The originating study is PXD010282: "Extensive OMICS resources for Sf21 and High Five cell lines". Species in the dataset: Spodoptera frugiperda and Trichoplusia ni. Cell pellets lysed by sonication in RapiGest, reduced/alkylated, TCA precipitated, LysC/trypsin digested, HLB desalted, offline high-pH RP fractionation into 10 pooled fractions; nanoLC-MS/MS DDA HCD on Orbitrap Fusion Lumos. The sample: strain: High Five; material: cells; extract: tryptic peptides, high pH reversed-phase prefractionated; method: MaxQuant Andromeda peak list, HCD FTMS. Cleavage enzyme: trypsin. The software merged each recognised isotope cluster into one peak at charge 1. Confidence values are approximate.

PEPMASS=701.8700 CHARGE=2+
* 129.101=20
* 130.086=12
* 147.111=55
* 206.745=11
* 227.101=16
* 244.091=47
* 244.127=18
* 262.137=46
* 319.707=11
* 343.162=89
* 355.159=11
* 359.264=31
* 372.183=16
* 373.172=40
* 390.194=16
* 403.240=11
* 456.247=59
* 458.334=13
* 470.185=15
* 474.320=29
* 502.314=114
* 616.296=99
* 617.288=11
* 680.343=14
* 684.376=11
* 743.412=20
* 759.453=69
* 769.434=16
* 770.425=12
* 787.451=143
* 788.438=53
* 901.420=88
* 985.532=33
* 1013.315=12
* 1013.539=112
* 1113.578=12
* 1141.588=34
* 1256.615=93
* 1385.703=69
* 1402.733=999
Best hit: RFVVPSTPEQDK (0.99)
Modified residues: none | Calculated monoisotopic mass: 1401.7252 Da | Error: +0.2 ppm | Explained intensity: 39% | Bond coverage: 6 of 11 | Neutral mass: 1401.725 Da | Order not fixed by the main ion series: R1-V3, P5-T7, P8-E9
Annotation:
* 129.101=20 [y1-H2O]
* 130.086=12 [y1-NH3]
* 147.111=55 [y1]
* 206.745=11 [?]
* 227.101=16 [?]
* 244.091=47 [?]
* 244.127=18 [y2-H2O]
* 262.137=46 [y2]
* 319.707=11 [?]
* 343.162=89 [?]
* 355.159=11 [int PEQ]
* 359.264=31 [?]
* 372.183=16 [y3-H2O]
* 373.172=40 [y3-NH3]
* 390.194=16 [y3]
* 403.240=11 [b3]
* 456.247=59 [?]
* 458.334=13 [?]
* 470.185=15 [int PEQD]
* 474.320=29 [?]
* 502.314=114 [b4]
* 616.296=99 [y5]
* 617.288=11 [?]
* 680.343=14 [?]
* 684.376=11 [?]
* 743.412=20 [?]
* 759.453=69 [?]
* 769.434=16 [b7-H2O]
* 770.425=12 [b7-NH3]
* 787.451=143 [b7]
* 788.438=53 [?]
* 901.420=88 [y8]
* 985.532=33 [a9]
* 1013.315=12 [?]
* 1013.539=112 [b9]
* 1113.578=12 [?]
* 1141.588=34 [b10]
* 1256.615=93 [b11]
* 1385.703=69 [?]
* 1402.733=999 [?]